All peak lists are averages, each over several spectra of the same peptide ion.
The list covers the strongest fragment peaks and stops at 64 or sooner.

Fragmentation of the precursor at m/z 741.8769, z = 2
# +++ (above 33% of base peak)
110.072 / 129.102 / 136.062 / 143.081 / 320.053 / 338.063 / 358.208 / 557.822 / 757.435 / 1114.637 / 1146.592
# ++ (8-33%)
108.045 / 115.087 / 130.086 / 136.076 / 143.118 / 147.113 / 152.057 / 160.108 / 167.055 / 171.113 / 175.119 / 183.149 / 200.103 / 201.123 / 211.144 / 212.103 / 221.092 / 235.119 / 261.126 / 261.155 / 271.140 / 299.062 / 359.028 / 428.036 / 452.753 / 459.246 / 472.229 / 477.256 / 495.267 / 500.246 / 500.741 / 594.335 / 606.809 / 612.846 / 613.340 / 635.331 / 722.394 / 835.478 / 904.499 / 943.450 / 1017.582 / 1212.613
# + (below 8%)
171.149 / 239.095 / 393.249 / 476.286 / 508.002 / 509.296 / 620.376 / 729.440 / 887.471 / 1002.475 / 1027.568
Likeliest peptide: AAQPLS[Phospho]IQVHPNK
Confidence: 99%
Other candidates: none
Calculated monoisotopic mass: 1481.7392 Da | Matched intensity: 53% | Species: Escherichia coli
Annotation:
mz,ion
1114.637,y10-H3PO4
358.208,y3
557.822,y10-H3PO4++
110.072,immonium H
143.081,b2
129.102,y1-H2O
271.140,b3
115.087,a2
606.809,y10++
495.267,y4
147.113,y1
904.499,y8-H3PO4
183.149,internal-PL-CO
1212.613,y10
722.394,y6
477.256,y4-H2O
1017.582,y9-H3PO4
211.144,internal-PL
212.103,internal-PN
200.103,internal-AQ
261.155,y2
130.086,y1-NH3
235.119,internal-HP
594.335,y5
452.753,y8-H3PO4++
835.478,y7
1002.475,y8
1027.568,b10-H3PO4
509.296,y9-H3PO4++

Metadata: The sample is from Escherichia coli. The method of fragmentation was HCD.